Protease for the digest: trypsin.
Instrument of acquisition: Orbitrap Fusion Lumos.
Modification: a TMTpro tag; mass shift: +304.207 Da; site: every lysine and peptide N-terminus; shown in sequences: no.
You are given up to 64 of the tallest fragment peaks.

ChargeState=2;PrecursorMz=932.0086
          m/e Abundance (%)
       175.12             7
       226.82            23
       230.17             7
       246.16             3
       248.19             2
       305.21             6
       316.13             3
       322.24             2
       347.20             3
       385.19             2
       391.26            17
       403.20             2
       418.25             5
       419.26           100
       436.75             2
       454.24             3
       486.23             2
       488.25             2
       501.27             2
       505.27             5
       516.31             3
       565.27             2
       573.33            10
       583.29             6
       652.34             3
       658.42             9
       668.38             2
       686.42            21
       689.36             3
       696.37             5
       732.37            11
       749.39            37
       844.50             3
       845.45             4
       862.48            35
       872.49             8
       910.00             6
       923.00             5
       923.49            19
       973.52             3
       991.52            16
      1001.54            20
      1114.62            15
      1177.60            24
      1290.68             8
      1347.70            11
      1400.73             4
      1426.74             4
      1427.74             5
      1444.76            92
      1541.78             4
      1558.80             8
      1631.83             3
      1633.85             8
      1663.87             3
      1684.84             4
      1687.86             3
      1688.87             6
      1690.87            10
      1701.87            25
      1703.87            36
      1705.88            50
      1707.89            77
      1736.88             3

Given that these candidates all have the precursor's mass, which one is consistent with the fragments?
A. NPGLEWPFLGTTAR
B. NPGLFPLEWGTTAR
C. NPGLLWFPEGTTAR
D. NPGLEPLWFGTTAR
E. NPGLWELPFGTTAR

E, which is NPGLWELPFGTTAR. Count the b and y ions that match: 15 for A, 13 for B, 13 for C, 14 for D and 19 for E.

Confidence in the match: 99%
Annotated peaks: 175.12 y1, 246.16 y2, 347.20 y3, 505.27 y5, 652.34 y6, 749.39 y7, 862.48 y8, 991.52 y9, 1177.60 y10, 1290.68 y11, 1347.70 y12, 1444.76 y13, 419.26 b1, 516.31 b2, 573.33 b3, 686.42 b4, 872.49 b5, 1001.54 b6, 1114.62 b7, 488.25 y5-NH3, 732.37 y7-NH3, 845.45 y8-NH3, 1426.74 y13-H2O, 1427.74 y13-NH3, 391.26 a1, 658.42 a4, 844.50 a5, 923.00 precursor-H2O 2+, 923.49 precursor-NH3 2+, 316.13 internal WE, 403.20 internal PFGT, 454.24 internal PGLW, 486.23 internal GLWE, 583.29 internal PGLWE, 696.37 internal PGLWEL, 305.21 intact tag